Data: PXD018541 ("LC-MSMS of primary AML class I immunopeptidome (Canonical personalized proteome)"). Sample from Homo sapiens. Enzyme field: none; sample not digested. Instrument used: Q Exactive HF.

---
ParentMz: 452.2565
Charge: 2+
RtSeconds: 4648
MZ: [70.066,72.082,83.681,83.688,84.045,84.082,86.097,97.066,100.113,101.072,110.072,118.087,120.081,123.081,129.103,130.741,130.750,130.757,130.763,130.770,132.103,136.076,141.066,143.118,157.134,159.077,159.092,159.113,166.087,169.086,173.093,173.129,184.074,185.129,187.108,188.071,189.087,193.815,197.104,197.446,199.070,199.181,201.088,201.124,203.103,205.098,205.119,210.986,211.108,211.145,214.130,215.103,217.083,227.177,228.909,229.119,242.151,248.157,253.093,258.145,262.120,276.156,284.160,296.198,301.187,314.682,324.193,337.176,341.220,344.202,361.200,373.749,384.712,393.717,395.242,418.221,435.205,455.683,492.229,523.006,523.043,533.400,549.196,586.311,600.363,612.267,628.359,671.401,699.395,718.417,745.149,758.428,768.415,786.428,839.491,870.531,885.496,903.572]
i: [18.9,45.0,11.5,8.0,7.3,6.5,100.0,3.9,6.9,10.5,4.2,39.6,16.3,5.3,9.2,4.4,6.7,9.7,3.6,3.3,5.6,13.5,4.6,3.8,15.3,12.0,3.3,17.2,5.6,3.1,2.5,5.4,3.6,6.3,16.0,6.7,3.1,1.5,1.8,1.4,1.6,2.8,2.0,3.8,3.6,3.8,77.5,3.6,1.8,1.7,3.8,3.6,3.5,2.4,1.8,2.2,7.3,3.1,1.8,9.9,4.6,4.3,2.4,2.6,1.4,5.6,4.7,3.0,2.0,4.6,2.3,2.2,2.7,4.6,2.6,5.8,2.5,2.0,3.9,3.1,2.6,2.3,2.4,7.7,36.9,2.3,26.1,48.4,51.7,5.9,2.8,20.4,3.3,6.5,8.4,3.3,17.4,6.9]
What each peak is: 118.087 y1 +V; 205.119 y2 +S; 276.156 y3 +A; 214.130 b2 +GR; 361.200 b3 +F; 418.221 b4 +G; 628.359 b6 +PL; 314.682 b6++; 699.395 b7 +A; 786.428 b8 +S; 393.717 b8++; 187.108 y2-H2O; 258.145 y3-H2O; 197.104 b2-NH3; 768.415 b8-H2O; 384.712 b8-H2O++; 600.363 a6; 671.401 a7; 758.428 a8; 141.066 AS-H2O internal; 157.134 LA-CO internal; 159.077 AS internal; 185.129 LA internal; 205.098 FG internal; 211.145 PL internal; 70.066 immonium P; 72.082 immonium V; 86.097 immonium L/I; 120.081 immonium F
Top hit: GRFGPLASV (confidence 99%)
Chemical formula: C41H66N12O11
Mass error: +1.2 ppm
Backbone bonds with an ion: 6 of 8
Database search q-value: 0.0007
Source protein: U2 snRNP-associated SURP motif-containing protein (U2SURP, O15042)
Residues: 295-303